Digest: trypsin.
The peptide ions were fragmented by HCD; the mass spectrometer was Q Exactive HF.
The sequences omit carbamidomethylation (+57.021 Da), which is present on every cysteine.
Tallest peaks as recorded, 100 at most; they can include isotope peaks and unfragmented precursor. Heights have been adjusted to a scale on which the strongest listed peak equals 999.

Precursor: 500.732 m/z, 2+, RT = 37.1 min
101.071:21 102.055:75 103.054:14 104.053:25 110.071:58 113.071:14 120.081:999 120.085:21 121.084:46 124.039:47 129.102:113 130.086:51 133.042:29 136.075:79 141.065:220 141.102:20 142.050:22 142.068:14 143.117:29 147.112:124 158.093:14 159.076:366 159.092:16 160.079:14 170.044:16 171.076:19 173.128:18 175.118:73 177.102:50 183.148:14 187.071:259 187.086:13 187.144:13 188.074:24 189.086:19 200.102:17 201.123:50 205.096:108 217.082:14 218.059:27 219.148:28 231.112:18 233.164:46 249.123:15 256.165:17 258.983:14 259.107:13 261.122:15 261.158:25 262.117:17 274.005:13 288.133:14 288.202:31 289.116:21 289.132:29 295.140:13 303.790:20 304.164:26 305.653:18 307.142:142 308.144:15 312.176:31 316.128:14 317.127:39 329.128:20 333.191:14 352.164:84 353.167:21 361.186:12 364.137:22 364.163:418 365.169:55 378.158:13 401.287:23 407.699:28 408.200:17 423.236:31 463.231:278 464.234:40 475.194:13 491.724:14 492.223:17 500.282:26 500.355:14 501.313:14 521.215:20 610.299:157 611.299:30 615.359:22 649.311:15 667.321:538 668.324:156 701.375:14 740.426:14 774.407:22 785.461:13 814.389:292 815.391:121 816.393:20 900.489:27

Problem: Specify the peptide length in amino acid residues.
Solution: Residue count: 9.

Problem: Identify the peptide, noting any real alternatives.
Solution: GEFGFVGCK
Estimated confidence: 0.99
Alternative assignments: none in contention

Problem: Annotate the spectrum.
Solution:
147.112 → y1 +K
307.142 → y2 +C
364.163 → y3 +G
463.231 → y4 +V
610.299 → y5 +F
305.653 → y5^2
667.321 → y6 +G
814.389 → y7 +F
407.699 → y7^2
187.071 → b2 +GE
129.102 → y1-H2O
130.086 → y1-NH3
289.132 → y2-H2O
316.128 → b3-H2O
159.076 → a2
491.724 → prec-H2O^2
177.102 → internal FG-CO
205.096 → internal FG
218.059 → internal GC
304.164 → internal GFV
317.127 → internal VGC
352.164 → internal FGF
361.186 → internal GFVG
102.055 → imm(E)
120.081 → imm(F)
133.042 → imm(C(cam))
121.084 → imm(F) iso1
160.079 → a2 iso1
188.074 → b2 iso1
308.144 → y2 iso1
353.167 → internal FGF iso1
365.169 → y3 iso1
408.200 → y7^2 iso1
464.234 → y4 iso1
492.223 → prec-H2O^2 iso1
611.299 → y5 iso1
668.324 → y6 iso1
815.391 → y7 iso1
816.393 → y7 iso2

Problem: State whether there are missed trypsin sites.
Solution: No site was missed.

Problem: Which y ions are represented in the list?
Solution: y1, y2, y3, y4, y5, y6 and y7.